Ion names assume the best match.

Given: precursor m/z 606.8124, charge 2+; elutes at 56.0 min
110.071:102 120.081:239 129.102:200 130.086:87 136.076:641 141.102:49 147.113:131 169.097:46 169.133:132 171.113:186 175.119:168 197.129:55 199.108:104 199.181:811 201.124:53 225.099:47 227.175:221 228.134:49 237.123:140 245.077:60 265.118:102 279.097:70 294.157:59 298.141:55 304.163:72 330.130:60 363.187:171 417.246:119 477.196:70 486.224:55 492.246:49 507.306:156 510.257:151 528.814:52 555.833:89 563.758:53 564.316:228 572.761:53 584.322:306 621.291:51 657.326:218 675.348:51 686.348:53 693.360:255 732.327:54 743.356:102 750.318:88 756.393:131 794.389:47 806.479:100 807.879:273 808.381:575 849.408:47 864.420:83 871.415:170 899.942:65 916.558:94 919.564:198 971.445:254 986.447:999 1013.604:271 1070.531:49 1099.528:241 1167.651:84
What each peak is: 120.081: immonium F, 129.102: y1-H2O, 130.086: y1-NH3, 147.113: y1, 199.181: a2, 227.175: b2, 330.130: internal-DDV, 363.187: y3, 477.196: internal-DDVF, 492.246: y4-H2O, 510.257: y4, 657.326: y5, 756.393: y6, 871.415: y7, 986.447: y8, 1099.528: y9
Ranking:
- LLDDVFFSEK, high
Mods: none | Monoisotopic mass: 1211.6074 Da | Precursor mass error: +2.3 ppm | Bonds covered: 8 of 9 | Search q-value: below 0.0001 | Order not shown by the fragments: S8-E9
Apparently also in the isolation window: TYVQEEVYDEFLER (3+, m/z 607.28): 175.119: y1, 265.118: b2, 304.163: y2, 417.246: y3, 564.316: y4, 621.291: b5, 693.360: y5, 808.381: y6, 971.445: y7

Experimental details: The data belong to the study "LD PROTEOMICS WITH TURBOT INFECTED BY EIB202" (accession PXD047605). The specimen is from Scophthalmus maximus. Sample conditions: material: liver lipid droplets; time: 48 hours post-injection; treatment: PBS injection (control). Proteolysis: trypsin. Instrument: Q Exactive HF; fragmentation: HCD.